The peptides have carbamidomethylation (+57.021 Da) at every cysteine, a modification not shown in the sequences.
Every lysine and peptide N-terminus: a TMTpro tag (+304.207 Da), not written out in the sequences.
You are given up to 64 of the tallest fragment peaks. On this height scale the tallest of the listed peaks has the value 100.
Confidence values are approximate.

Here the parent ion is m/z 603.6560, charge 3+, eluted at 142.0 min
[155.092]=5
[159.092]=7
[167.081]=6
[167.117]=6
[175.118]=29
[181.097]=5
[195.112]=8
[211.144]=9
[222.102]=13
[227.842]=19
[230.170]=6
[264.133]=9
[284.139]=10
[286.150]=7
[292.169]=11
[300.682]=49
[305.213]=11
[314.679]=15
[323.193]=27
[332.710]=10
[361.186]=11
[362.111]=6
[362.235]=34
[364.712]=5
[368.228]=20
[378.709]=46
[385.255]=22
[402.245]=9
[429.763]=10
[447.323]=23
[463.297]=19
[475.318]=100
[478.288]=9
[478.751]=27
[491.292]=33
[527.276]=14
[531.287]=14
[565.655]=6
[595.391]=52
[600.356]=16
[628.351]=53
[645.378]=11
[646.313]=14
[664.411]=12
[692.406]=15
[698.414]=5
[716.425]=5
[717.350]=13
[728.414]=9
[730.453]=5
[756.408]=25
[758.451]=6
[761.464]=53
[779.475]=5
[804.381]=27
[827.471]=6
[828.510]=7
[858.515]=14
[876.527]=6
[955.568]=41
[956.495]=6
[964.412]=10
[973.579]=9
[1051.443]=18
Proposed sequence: WHQPPPS(+79.97)PLPLR
ID confidence: high
Elemental formula: C76[13C]7H127N20[15N]2O21P
Calculated mass: 1807.9459 Da
Intensity explained: 52%
Bonds covered: 7 of 11
Organism: Homo sapiens
Assignments:
ion	m/z
imm W	159.092
internal PP-CO	167.117
y1+	175.118
internal PP	195.112
internal PL	211.144
intact tag	305.213
b2++	314.679
y6-H3PO4++	332.710
internal PPS(+79.97)	362.111
y3-NH3+	368.228
b3++	378.709
y3+	385.255
y8-H3PO4++	429.763
a1+	463.297
y9-H3PO4++	478.288
y8++	478.751
b1+	491.292
y9++	527.276
y5+	595.391
a2+	600.356
b2+	628.351
y6-H3PO4+	664.411
a3+	728.414
b3+	756.408
y7-H3PO4+	761.464
y8-H3PO4+	858.515
y9-H3PO4+	955.568
y8+	956.495
Apparently also in the isolation window: GLPWSCSADEVQR/3 at m/z 603.64, with y3+ 402.245, b2+ 475.318, y4+ 531.287, y5+ 646.313, y6+ 717.350, b4+ 758.451, y7+ 804.381, y8+ 964.412, y9+ 1051.443

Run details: The analysed material came from Homo sapiens. The proteins were cleaved with trypsin. Note that fragmentation was by HCD.